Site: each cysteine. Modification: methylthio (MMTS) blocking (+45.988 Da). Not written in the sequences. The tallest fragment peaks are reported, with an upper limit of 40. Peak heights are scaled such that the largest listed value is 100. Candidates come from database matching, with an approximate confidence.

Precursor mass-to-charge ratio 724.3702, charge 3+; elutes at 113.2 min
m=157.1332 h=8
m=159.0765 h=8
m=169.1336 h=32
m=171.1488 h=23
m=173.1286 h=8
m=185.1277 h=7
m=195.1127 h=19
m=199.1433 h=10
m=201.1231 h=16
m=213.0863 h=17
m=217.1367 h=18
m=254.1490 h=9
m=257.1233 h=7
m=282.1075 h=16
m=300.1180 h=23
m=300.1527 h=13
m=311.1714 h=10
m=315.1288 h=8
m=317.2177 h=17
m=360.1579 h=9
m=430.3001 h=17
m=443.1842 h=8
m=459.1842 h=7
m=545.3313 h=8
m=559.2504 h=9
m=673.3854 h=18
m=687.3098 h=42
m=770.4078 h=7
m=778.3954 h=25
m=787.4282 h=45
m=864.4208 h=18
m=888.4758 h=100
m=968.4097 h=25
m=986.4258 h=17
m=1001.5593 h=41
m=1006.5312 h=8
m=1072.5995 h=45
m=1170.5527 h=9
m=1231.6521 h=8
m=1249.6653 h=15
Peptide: LMDAQQPDSIAITNQDLAVK 0.99
Mods: none | Chemical formula: C92H155N25O33S | Calculated mass: 2170.0940 Da | Precursor mass error: -2.4 ppm | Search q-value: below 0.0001 | Protein: ADP-ribosylation factor guanine nucleotide-exchange factor SEC7 (SEC7, P11075) | Organism: Saccharomyces cerevisiae | Residues whose order the peaks leave open: L1-D3, A4-Q5, P7-S9, A18-K20
Peak annotations: 157.1332 -> internal IA-CO, 173.1286 -> internal SI-CO, 185.1277 -> internal IA, 201.1231 -> internal SI, 213.0863 -> internal PD, 217.1367 -> a2, 257.1233 -> internal QQ, 282.1075 -> internal PDS-H2O, 300.1180 -> internal PDS, 300.1527 -> internal DLA, 315.1288 -> internal DAQ, 317.2177 -> y3, 360.1579 -> b3, 430.3001 -> y4, 443.1842 -> internal DAQQ, 459.1842 -> internal TNQD, 545.3313 -> y5, 559.2504 -> b5, 673.3854 -> y6, 687.3098 -> b6, 770.4078 -> y7-NH3, 787.4282 -> y7, 888.4758 -> y8, 968.4097 -> b9-H2O, 986.4258 -> b9, 1001.5593 -> y9, 1072.5995 -> y10, 1170.5527 -> b11

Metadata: Sample: Saccharomyces cerevisiae. The study tests an affinity resin built from a high-affinity ubiquitin-binding domain (OtUBD) for enriching ubiquitylated proteins from budding yeast lysates. One experiment compares OtUBD resin with a control resin under native and denaturing lysis. A second compares OtUBD-enriched ubiquitylomes of wild-type yeast with E3 ligase deletion strains (bre1Δ, pib1Δ) by label-free quantitation. The sample: material: whole cell lysate, affinity pulldown eluate; medium: YPD; time: mid-exponential phase. Digest: trypsin. The spectra were recorded on Q Exactive.